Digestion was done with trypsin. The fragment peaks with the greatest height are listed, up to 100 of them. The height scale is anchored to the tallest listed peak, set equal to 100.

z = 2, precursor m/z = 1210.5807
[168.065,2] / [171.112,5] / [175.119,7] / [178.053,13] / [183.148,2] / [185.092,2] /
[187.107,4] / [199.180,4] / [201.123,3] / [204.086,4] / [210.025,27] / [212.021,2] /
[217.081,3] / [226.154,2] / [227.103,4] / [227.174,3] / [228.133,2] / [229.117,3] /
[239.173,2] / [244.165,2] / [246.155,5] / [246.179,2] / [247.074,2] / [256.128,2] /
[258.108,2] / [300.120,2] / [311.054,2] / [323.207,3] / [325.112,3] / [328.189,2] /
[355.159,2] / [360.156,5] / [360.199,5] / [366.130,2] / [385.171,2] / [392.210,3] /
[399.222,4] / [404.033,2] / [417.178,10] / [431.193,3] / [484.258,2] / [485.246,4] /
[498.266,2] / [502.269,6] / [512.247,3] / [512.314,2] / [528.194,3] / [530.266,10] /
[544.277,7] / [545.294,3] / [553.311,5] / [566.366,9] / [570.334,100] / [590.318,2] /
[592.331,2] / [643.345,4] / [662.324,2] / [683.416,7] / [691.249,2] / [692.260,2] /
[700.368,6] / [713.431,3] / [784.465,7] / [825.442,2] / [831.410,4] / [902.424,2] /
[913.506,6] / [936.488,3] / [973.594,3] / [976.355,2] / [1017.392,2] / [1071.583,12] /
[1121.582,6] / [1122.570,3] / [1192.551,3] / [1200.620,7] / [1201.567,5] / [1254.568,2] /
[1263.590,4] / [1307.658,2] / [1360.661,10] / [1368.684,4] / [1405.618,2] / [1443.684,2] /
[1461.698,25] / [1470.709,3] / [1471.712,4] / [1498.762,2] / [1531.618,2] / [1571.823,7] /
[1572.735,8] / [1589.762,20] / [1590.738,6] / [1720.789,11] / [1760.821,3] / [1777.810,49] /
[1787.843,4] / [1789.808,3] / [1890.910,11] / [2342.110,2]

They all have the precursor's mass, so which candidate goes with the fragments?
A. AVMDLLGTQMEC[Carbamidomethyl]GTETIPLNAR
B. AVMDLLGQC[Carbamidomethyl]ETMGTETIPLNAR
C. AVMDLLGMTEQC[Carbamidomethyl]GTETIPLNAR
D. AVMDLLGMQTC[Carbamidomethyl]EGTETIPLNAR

It's D: AVMDLLGMQTC[Carbamidomethyl]EGTETIPLNAR. Per candidate, the matched b and y ions number 17 for A, 16 for B, 18 for C and 21 for D.

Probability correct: 99%
Matched peaks: 171.11: b2 | 175.12: y1 | 199.18: int(LL-CO) | 201.12: int(DL-CO) | 227.17: int(LL) | 228.13: int(LN) | 229.12: int(DL) | 246.16: y2 | 247.07: int(MD) | 360.16: int(MDL) | 360.20: y3 | 399.22: int(DLLG) | 417.18: b4 | 502.27: a5 | 512.25: b5-H2O | 530.27: b5 | 553.31: y5-NH3 | 570.33: y5 | 643.35: b6 | 683.42: y6 | 700.37: b7 | 784.47: y7 | 831.41: b8 | 913.51: y8 | 1071.58: y10 | 1200.62: y11 | 1201.57: p-H2O 2+ | 1360.66: y12 | 1443.68: y13-H2O | 1461.70: y13 | 1572.74: y14-NH3 | 1589.76: y14 | 1720.79: y15 | 1777.81: y16 | 1890.91: y17